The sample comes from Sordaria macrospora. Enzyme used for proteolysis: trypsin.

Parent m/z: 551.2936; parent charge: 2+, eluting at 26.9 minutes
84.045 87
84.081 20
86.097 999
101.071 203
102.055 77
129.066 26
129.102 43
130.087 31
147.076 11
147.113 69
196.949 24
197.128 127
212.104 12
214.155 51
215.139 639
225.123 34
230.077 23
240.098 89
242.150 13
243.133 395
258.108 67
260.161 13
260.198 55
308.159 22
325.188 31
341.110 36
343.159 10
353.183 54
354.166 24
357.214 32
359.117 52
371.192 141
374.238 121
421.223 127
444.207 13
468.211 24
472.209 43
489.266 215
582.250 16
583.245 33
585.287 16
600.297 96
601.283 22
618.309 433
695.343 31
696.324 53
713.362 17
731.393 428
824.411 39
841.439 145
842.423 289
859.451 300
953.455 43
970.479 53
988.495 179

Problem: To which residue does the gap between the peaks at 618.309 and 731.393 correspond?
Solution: Taking the difference yields 113.084, in agreement with leucine or isoleucine (L/I), residue mass 113.084.

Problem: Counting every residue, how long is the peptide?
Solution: Peptide length = 9 residues.

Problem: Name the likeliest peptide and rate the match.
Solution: IEQIEDNLK - high

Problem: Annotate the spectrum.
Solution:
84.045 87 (immonium E-H2O)
84.081 20 (immonium K-NH3)
86.097 999 (immonium L/I)
101.071 203 (immonium Q)
102.055 77 (immonium E)
129.066 26 (unknown)
129.102 43 (y1-H2O)
130.087 31 (y1-NH3)
147.076 11 (unknown)
147.113 69 (y1)
196.949 24 (unknown)
197.128 127 (unknown)
212.104 12 (unknown)
214.155 51 (internal QI-CO)
215.139 639 (a2)
225.123 34 (b2-H2O)
230.077 23 (internal DN)
240.098 89 (internal EQ-H2O)
242.150 13 (internal QI)
243.133 395 (b2)
258.108 67 (internal EQ)
260.161 13 (unknown)
260.198 55 (y2)
308.159 22 (unknown)
325.188 31 (unknown)
341.110 36 (internal EDN-H2O)
343.159 10 (internal DNL)
353.183 54 (b3-H2O)
354.166 24 (b3-NH3)
357.214 32 (y3-NH3)
359.117 52 (internal EDN)
371.192 141 (b3)
374.238 121 (y3)
421.223 127 (y7-H2O^2+)
444.207 13 (unknown)
468.211 24 (unknown)
472.209 43 (unknown)
489.266 215 (y4)
582.250 16 (unknown)
583.245 33 (unknown)
585.287 16 (unknown)
600.297 96 (y5-H2O)
601.283 22 (y5-NH3)
618.309 433 (y5)
695.343 31 (unknown)
696.324 53 (unknown)
713.362 17 (unknown)
731.393 428 (y6)
824.411 39 (unknown)
841.439 145 (y7-H2O)
842.423 289 (y7-NH3)
859.451 300 (y7)
953.455 43 (unknown)
970.479 53 (y8-H2O)
988.495 179 (y8)

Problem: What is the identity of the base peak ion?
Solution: Peak at m/z 86.097, assigned immonium L/I: the immonium ion of leucine or isoleucine.